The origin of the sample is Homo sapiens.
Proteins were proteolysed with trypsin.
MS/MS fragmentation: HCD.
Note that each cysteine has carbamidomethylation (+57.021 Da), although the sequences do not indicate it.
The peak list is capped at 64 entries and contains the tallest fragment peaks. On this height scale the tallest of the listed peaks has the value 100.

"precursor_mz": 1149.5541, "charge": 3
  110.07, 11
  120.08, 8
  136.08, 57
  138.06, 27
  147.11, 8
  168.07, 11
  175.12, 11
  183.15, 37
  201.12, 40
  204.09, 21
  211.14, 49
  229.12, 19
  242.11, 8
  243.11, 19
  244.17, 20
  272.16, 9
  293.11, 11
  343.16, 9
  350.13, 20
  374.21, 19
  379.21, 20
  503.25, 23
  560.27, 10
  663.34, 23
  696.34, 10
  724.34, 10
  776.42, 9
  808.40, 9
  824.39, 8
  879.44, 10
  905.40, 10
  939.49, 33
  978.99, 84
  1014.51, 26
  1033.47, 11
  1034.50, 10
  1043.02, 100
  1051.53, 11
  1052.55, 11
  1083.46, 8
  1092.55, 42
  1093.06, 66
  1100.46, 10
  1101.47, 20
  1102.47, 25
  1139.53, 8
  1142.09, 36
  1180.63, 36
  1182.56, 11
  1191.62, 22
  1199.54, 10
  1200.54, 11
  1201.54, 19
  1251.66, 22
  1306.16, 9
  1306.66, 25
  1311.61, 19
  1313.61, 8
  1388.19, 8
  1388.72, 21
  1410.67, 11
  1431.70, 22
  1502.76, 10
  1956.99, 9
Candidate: DLNQDSYNDVVVGAPLEDNHAGAIYIFHGFR 0.99
Modified residues: none
Elemental formula: C154H224N42O49
Calculated mass: 3445.6327 Da
Precursor mass error: +2.2 ppm
Matched intensity: 65%
Backbone bonds with an ion: 18 of 30
Explained peaks: 110.07: Imm-H, 120.08: Imm-F, 136.08: Imm-Y, 175.12: y1, 183.15: int. PL-CO, 201.12: a2, 211.14: int. PL, 229.12: b2, 243.11: int. NQ, 343.16: b3, 379.21: y3, 663.34: y5, 776.42: y6, 939.49: y7, 978.99: y17++, 1014.51: y18++, 1034.50: y19-NH3++, 1043.02: y19++, 1092.55: y20++, 1093.06: y20++ isotope, 1142.09: y21++, 1180.63: y10, 1191.62: y22++, 1251.66: y11, 1306.16: y24++, 1306.66: y24++ isotope, 1388.72: y12, 1502.76: y13, 1956.99: y17